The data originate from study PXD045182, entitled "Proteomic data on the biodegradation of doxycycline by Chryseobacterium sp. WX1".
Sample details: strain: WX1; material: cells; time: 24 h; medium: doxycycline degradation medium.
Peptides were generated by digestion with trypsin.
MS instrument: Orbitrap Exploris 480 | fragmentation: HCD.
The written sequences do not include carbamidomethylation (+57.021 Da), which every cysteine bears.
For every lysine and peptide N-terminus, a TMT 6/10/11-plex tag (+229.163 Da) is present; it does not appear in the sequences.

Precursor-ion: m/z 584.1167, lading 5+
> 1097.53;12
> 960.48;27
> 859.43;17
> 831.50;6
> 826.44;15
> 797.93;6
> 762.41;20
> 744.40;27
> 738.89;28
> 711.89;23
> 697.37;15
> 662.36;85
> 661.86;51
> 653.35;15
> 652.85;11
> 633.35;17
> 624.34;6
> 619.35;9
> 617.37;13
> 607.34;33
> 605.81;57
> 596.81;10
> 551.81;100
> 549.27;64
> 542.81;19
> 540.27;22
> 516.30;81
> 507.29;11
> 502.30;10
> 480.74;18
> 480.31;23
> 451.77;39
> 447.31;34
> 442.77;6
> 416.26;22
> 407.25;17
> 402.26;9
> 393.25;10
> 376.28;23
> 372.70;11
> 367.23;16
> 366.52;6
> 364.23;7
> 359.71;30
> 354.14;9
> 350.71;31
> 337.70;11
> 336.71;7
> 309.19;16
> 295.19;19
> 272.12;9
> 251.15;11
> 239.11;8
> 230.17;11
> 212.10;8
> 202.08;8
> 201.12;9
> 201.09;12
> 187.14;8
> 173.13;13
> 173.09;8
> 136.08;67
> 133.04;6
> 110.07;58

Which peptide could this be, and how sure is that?
#1 HIHTLAEAYGATVILHTDHCAK | 99%

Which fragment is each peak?
110.07: Imm-H, 133.04: Imm-C(cam), 136.08: Imm-Y, 173.09: int. AT, 173.13: int. TV-CO, 201.09: int. AE, 201.12: int. TV, 230.17: cleaved tag, 239.11: int. HT, 251.15: int. IH, 272.12: int. AEA, 309.19: b3 2+, 350.71: b4-H2O 2+, 354.14: int. HTD, 359.71: b4 2+, 364.23: int. ILH, 366.52: y7 3+, 367.23: b1, 372.70: y4 2+, 376.28: y1, 407.25: b5-H2O 2+, 416.26: b5 2+, 442.77: b6-H2O 2+, 447.31: y2, 451.77: b6 2+, 480.31: b2, 480.74: y6 2+, 507.29: b7-H2O 2+, 516.30: b7 2+, 540.27: y7-H2O 2+, 542.81: b8-H2O 2+, 549.27: y7 2+, 551.81: b8 2+, 596.81: y8-H2O 2+, 605.81: y8 2+, 607.34: y3, 617.37: b3, 624.34: b9-H2O 2+, 633.35: b9 2+, 652.85: b10-H2O 2+, 653.35: y9-H2O 2+, 661.86: b10 2+, 662.36: y9 2+, 697.37: b11 2+, 711.89: y10 2+, 738.89: b12-H2O 2+, 744.40: y4, 762.41: y11 2+, 797.93: y12 2+, 826.44: y13 2+, 831.50: b5, 859.43: y5, 960.48: y6, 1097.53: y7

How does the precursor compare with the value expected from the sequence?
The theoretical m/z is 584.1169, which gives an error of -0.4 ppm.

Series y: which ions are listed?
y1, y2, y3, y4, y5, y6, y7, y8, y9, y10, y11, y12 and y13.

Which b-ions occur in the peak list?
b1, b2, b3, b4, b5, b6, b7, b8, b9, b10 and b11.

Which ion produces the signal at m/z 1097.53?
Assignment for m/z 1097.53: y7, i.e. the last 7 residues (HTDHCAK), charge 1+.